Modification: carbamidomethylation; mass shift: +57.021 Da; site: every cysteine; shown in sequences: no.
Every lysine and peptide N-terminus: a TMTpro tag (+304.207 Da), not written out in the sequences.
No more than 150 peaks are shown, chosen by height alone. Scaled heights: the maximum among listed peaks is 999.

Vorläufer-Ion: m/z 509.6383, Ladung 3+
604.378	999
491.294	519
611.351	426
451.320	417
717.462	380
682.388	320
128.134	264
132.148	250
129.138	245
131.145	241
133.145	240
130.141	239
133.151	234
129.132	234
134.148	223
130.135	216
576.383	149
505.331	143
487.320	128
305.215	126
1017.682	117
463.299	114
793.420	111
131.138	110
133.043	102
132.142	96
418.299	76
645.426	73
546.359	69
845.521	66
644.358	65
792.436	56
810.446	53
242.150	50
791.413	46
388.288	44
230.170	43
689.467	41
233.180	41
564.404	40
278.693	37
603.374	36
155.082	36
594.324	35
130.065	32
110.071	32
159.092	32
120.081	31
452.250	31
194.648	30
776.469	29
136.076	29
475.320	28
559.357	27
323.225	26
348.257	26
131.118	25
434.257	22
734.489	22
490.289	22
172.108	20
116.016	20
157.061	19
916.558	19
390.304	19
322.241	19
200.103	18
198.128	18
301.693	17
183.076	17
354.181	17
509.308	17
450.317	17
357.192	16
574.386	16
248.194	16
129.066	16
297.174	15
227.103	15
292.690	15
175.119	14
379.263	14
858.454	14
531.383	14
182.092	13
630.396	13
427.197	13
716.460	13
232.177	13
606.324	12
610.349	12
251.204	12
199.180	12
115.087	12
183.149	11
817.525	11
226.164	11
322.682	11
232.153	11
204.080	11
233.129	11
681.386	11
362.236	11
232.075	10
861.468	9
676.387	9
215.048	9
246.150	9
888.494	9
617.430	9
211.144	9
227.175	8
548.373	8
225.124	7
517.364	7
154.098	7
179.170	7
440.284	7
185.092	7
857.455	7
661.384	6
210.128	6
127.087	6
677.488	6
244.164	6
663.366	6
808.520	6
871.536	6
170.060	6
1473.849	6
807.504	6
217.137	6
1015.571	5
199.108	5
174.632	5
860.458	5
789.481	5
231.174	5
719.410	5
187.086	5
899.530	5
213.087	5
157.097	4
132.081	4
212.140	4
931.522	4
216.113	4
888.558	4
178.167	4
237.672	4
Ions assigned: 451.320 y1, 226.164 y1^2, 611.351 y2, 682.388 y3, 810.446 y4, 491.294 b1, 604.378 b2, 717.462 b3, 845.521 b4, 916.558 b5, 594.324 y2-NH3, 792.436 y4-H2O, 793.420 y4-NH3, 899.530 b5-NH3, 463.299 a1, 576.383 a2, 689.467 a3, 817.525 a4, 888.558 a5, 172.108 int(QA-CO), 199.180 int(LL-CO), 200.103 int(QA), 204.080 int(AC-CO), 227.175 int(LL), 232.075 int(AC), 242.150 int(LQ), 133.043 immonium C(cam), 159.092 immonium W, 305.215 intact tag, 128.134 reporter, 129.132 reporter, 129.138 reporter, 130.135 reporter, 130.141 reporter, 131.138 reporter, 131.145 reporter, 132.142 reporter, 132.148 reporter, 133.145 reporter, 133.151 reporter, 134.148 reporter
Proposed peptide: WLLQACK
Est. probability: 0.99
Modifications: only the fixed ones
Molecular formula: C58[13C]14H117N13[15N]4O16S
Calculated monoisotopic mass: 1525.8936 Da
Matched intensity: 75%
Bonds covered: 6 of 6
Protein: Ras and Rab interactor 1 (Rin1, P97680)
Position in protein: 514-520
Measured neutral mass: 1525.893 Da

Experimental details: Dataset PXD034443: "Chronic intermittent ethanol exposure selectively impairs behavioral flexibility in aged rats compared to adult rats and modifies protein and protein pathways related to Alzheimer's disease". Sample species: Rattus norvegicus. The proteins had been digested by trypsin. Data acquired on Q Exactive HF.